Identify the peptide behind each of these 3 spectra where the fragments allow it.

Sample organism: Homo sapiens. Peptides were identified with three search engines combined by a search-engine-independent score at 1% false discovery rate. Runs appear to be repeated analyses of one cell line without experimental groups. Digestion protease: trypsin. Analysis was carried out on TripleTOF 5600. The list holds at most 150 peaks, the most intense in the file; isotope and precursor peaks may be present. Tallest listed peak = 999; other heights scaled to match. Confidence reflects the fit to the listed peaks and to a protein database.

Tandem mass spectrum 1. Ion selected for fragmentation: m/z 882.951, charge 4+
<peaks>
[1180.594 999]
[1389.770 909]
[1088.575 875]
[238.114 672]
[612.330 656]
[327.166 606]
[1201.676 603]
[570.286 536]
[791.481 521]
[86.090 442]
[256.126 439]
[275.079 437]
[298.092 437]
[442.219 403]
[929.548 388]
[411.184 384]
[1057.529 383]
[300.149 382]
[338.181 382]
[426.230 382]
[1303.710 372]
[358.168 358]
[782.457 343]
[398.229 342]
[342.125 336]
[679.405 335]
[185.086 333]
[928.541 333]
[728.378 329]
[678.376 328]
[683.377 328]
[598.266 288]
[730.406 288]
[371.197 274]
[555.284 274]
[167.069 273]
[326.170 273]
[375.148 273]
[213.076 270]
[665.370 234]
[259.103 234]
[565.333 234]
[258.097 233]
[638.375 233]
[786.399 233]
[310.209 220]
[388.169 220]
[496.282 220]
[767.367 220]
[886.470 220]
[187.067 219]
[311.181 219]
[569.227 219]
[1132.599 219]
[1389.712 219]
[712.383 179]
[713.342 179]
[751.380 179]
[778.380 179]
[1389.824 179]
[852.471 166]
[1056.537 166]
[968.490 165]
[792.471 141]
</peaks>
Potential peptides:
#1 AAGELGIAVC(cam)NIPSAAVEETADSTIC(cam)HILNLYR (confidence 90%)
Molecular formula: C151H246N42O51S2
Calculated mass: 3527.7389 Da
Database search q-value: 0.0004
Protein match: C-terminal-binding protein 2 (CTBP2, P56545)
Order not fixed by the main ion series: A1-I7, C10-N11, P13-D22, S23-T24, I28-L31, Y32-R33
Identified fragments:
- internal-PSAA, 327.166
- y2+, 338.181
- internal-AGEL, 371.197
- internal-C(cam)NI, 388.169
- internal-IC(cam)H, 411.184
- b7+, 612.330
- b8-H2O+, 665.370
- b8+, 683.377
- b9+, 782.457
- y6+, 791.481
- y7+, 928.541
- y7+ M+1, 929.548
- b11+, 1056.537
- y8+, 1088.575
- y21++, 1180.594
- y9+, 1201.676
- y11+, 1389.712

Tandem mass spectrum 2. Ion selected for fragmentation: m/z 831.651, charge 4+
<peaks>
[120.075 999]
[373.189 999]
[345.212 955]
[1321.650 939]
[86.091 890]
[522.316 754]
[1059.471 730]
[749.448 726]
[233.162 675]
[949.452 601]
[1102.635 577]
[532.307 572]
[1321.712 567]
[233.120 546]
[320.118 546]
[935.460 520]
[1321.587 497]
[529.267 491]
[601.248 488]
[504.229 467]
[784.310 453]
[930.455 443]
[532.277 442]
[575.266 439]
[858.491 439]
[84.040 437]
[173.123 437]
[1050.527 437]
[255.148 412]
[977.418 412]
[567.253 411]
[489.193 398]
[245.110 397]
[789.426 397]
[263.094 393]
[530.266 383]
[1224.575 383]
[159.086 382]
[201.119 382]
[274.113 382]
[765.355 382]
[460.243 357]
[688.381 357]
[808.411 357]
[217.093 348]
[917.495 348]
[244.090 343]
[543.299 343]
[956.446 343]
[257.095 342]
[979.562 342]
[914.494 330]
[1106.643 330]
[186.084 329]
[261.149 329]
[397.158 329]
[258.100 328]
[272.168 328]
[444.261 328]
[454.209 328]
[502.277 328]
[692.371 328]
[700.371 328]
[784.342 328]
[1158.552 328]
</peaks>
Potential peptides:
#1 LC(cam)VVLGPYGPEWQENPYPFQC(cam)TIDDPTK (confidence 60%)
#2 another sequence or form (confidence 40%)
Identified fragments:
- y3+, 345.212
- b3+, 373.189
- y4+, 460.243
- y5+, 575.266
- y9-H2O+, 1059.471
- y10+, 1224.575
- y11+, 1321.587

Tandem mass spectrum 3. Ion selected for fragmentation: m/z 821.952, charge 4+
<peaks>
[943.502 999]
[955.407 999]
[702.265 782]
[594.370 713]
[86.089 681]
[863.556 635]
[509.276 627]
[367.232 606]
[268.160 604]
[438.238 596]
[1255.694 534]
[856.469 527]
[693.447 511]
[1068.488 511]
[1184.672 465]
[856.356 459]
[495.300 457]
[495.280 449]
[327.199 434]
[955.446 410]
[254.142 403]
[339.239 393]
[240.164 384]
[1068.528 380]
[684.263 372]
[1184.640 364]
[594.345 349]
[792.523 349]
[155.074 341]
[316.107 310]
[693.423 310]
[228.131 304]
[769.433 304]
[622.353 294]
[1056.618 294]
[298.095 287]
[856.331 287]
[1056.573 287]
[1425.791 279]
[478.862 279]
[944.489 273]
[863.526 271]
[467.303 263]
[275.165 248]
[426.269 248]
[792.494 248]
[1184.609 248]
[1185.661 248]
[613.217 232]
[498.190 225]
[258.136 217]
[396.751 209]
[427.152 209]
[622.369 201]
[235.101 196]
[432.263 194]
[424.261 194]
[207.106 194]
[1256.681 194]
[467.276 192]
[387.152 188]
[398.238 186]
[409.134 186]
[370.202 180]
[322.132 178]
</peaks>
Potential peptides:
#1 EGEEADAPGVIPGIVGAVVVAVAGAISSFIAYQK (confidence 90%)
Molecular formula: C149H238N36O47
Calculated mass: 3283.7340 Da
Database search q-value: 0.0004
Protein match: CD99 antigen (CD99, P14209)
Order not fixed by the main ion series: E1-A7, P8-G9, P12-V20, A21-V22, G24-A25, Y32-K34
Identified fragments:
- internal-GEEA, 387.152
- internal-PGIVG, 424.261
- b4-H2O+, 427.152
- y3+, 438.238
- internal-PGIVGA, 495.300
- b5-H2O+, 498.190
- y4+, 509.276
- b6-H2O+, 613.217
- y5+, 622.353
- b7-H2O+, 684.263
- b7+, 702.265
- y6+, 769.433
- b9+, 856.331
- y7+, 856.469
- y8+, 943.502
- b10+, 955.407
- y9+, 1056.573
- b11+, 1068.488
- y11+, 1184.640
- y12+, 1255.694
- y14+, 1425.791